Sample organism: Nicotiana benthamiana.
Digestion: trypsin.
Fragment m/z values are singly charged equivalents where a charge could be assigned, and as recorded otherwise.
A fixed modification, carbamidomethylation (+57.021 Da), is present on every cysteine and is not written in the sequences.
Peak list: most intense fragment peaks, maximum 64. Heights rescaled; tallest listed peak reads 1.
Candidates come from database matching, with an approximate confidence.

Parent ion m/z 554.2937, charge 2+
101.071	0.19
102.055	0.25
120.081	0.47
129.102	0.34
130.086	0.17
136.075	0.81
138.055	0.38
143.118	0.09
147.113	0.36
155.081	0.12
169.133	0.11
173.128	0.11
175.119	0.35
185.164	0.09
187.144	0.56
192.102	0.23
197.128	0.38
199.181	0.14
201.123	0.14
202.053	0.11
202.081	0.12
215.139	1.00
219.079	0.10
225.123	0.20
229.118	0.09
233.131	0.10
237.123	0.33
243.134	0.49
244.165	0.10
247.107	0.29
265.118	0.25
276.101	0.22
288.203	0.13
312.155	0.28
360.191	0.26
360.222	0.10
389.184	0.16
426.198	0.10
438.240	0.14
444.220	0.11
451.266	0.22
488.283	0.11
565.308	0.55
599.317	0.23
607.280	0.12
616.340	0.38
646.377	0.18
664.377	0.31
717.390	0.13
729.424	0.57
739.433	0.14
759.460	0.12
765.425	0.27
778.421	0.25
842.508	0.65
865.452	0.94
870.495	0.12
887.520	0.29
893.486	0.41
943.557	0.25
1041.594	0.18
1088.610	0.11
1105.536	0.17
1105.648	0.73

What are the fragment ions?
a2 = 215.139, y7 = 865.452, imm Y = 136.075, y4 = 565.308, b2 = 243.134, y1 = 175.119, y5 = 664.377, b3-H2O = 312.155, y6 = 778.421, a1 = 102.055, y3 = 451.266, b2-H2O = 225.123, y2 = 288.203, b4-H2O = 426.198

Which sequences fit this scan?
ELSNVNYLR - 99%

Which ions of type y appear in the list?
y1, y2, y3, y4, y5, y6 and y7.

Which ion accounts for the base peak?
The annotation at m/z 215.139 is a2, which stands for the first 2 residues (EL), charge 1+, minus CO.

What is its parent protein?
Nuclear matrix constituent protein 1-like protein isoform X1 (LOC104233303, A0A1U7X2D8, Nicotiana sylvestris), residues 651 to 659 (other genes whose proteins hold it: 2).

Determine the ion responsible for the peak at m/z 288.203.
The peak at m/z 288.203 belongs to y2, i.e. the last 2 residues (LR), charge 1+.